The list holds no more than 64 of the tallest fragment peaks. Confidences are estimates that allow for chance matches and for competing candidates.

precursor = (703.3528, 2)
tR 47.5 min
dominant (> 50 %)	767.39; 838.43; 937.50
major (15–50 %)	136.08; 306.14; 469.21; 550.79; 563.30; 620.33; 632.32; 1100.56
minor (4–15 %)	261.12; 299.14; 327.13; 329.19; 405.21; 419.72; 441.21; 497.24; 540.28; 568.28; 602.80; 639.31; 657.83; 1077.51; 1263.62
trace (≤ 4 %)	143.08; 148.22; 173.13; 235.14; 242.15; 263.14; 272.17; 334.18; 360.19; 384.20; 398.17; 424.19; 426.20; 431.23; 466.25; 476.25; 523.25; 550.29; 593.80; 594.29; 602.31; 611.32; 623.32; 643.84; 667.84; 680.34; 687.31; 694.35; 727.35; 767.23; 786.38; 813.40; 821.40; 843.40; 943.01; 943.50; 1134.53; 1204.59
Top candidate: AAYYVAFGPHGPR
Assignment confidence: 99%
Precursor mass error: -2.0 ppm
Intensity explained: 87%
Bonds covered: 11 of 12
Observed mass: 1404.691 Da
Order not fixed by the main ion series: P12-R13
Assigned peaks: imm. Y at 136.08, b2 at 143.08, internal YV-28 at 235.14, internal YV at 263.14, y2 at 272.17, internal YY-28 at 299.14, b3 at 306.14, internal YY at 327.13, y3 at 329.19, internal YVA at 334.18, y7^2+ at 384.20, internal AYY at 398.17, y8^2+ at 419.72, internal YYV at 426.20, a4 at 441.21, y4 at 466.25, b4 at 469.21, internal AYYV at 497.24, y10^2+ at 550.79, y5 at 563.30, b5 at 568.28, a6 at 611.32, y6 at 620.33, y11^2+ at 632.32, b6 at 639.31, y12^2+ at 667.84, parent-18^2+ at 694.35, y7 at 767.39, b7 at 786.38, y8-17 at 821.40, y8 at 838.43, b8 at 843.40, y9 at 937.50, b10 at 1077.51, y10 at 1100.56, b11 at 1134.53, y11 at 1263.62

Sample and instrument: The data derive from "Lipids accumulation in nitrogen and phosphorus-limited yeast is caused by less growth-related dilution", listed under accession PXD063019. The study's record names Yarrowia lipolytica and Rhodotorula toruloides. Sample details: strain: IFO0880; material: cells; method: label-free data-dependent acquisition, Orbitrap Fusion Lumos. The proteins underwent trypsin digestion. The fragments were produced by HCD.